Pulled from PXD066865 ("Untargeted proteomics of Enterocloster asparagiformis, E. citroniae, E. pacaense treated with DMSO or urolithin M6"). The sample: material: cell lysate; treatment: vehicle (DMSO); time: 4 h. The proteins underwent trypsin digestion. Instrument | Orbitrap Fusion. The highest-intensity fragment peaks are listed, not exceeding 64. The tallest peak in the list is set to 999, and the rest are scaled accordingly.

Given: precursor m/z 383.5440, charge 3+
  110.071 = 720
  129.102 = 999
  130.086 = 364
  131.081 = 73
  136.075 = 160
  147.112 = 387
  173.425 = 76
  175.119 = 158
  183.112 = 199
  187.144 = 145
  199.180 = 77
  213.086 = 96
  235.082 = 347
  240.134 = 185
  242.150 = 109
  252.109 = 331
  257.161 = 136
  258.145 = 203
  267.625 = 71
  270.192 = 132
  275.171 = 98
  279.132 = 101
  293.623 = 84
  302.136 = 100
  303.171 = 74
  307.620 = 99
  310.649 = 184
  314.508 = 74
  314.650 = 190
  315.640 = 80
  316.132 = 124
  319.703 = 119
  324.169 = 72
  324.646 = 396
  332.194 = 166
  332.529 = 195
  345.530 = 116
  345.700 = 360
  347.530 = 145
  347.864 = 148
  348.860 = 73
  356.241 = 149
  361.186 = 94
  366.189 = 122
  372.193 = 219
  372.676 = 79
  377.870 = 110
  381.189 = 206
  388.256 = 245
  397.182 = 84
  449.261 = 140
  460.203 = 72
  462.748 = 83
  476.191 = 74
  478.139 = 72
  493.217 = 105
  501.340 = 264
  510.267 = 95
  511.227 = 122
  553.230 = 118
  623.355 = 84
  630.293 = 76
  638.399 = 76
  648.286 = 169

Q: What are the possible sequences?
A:
1. NHSATHLLQK	0.99

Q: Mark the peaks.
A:
129.10  y1-H2O+
110.07  imm. H
324.65  b6++
147.11  y1+
130.09  y1-NH3+
235.08  b2-NH3+
252.11  b2+
501.34  y4+
388.26  y3+
381.19  b7++
258.15  y2-NH3+
648.29  b6+
449.26  y8++
257.16  y2-H2O+
316.13  b6-NH3++
511.23  b5+
319.70  y5++
345.53  y9+++
377.87  precursor-NH3+++
242.15  int. LQ
493.22  b5-H2O+
275.17  y2+
397.18  int. HSAT
315.64  b6-H2O++
372.68  b7-NH3++
638.40  y5+